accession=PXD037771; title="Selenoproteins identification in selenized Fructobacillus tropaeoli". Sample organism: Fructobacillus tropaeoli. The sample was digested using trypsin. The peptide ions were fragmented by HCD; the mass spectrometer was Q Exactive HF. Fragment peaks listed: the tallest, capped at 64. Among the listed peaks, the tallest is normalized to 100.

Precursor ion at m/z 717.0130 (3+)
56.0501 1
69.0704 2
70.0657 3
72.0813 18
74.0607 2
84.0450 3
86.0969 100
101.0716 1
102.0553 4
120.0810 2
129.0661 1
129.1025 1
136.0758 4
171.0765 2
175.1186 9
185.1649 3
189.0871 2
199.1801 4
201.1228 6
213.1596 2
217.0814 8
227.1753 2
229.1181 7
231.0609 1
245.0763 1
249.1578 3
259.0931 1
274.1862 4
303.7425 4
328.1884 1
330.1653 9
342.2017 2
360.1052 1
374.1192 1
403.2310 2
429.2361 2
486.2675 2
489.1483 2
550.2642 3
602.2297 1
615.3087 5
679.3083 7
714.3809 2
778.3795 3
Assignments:
- y1 +R, 175.1186
- y2 +V, 274.1862
- y3 +E, 403.2310
- y4 +M[Oxidation], 550.2642
- y5 +E, 679.3083
- y6 +V, 778.3795
- b2 +TD, 217.0814
- b3 +L, 330.1653
- b4 +V, 429.2361
- y4-CH4SO, 486.2675
- y5-CH4SO, 615.3087
- y6-CH4SO, 714.3809
- a1, 74.0607
- a2, 189.0871
- internal LV-CO, 185.1649
- internal LI-CO, 199.1801
- internal DL-CO, 201.1228
- internal LV, 213.1596
- internal LI, 227.1753
- internal DL, 229.1181
- internal DD, 231.0609
- internal DE, 245.0763
- internal EE, 259.0931
- internal DLV, 328.1884
- internal LID, 342.2017
- internal DDE, 360.1052
- internal DEE, 374.1192
- internal DDEE, 489.1483
- Imm-V, 72.0813
- Imm-E-H2O, 84.0450
- Imm-L/I, 86.0969
- Imm-E, 102.0553
Interpretation: TDLVDDEELIDLVEM[Oxidation]EVR
Probability: 0.99
Modifications: oxidation on M15 | Theoretical neutral mass: 2148.0144 Da | Backbone bonds with an ion: 9 of 17 | Organism: Fructobacillus tropaeoli